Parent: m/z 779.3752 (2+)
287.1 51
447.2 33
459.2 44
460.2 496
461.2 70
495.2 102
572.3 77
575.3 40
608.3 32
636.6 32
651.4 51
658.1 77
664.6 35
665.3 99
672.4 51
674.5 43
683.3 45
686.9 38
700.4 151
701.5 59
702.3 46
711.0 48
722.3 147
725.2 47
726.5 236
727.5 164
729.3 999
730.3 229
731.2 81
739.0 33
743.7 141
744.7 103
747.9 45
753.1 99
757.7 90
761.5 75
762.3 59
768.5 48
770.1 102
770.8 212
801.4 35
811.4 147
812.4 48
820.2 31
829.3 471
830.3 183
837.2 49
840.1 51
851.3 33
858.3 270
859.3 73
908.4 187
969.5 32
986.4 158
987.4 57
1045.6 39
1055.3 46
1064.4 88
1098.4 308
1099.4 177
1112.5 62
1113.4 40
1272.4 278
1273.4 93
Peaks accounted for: b4 459.2, y4 460.2, y4 M+1 461.2, b5 572.3, y5 575.3, b6-NH3 683.3, b6 700.4, b6 M+1 701.5, y7 729.3, y7 M+1 730.3, parent-H2O^2 770.1, a7 801.4, b7-H2O 811.4, b7 829.3, b7 M+1 830.3, y8 858.3, y8 M+1 859.3, b8-H2O 908.4, y9-NH3 969.5, y9 986.4, y9 M+1 987.4, b10 1098.4
Proposed sequence: LTDELQEPGDPSTR (confidence 0.99)
Mods: none; Monoisotopic mass: 1556.7318 Da; Error: +2.6 ppm; Explained intensity: 56%; Bonds covered: 6 of 13; Residues whose order the peaks leave open: L1-E4, P8-G9, P11-R14

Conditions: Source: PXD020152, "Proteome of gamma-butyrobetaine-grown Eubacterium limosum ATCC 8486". The sample was sourced from Eubacterium limosum. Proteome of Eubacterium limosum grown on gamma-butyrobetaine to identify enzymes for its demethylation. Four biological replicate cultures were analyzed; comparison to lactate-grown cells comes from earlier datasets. Sample details: strain: ATCC 8486; genome: CP019962.1; material: cells; treatment: gamma-butyrobetaine as growth substrate; dose: 50 mM; medium: defined anaerobic low salt medium. Digest: trypsin. The peptides were measured on Orbitrap Fusion. Fragment m/z values are accurate only to about 0.5.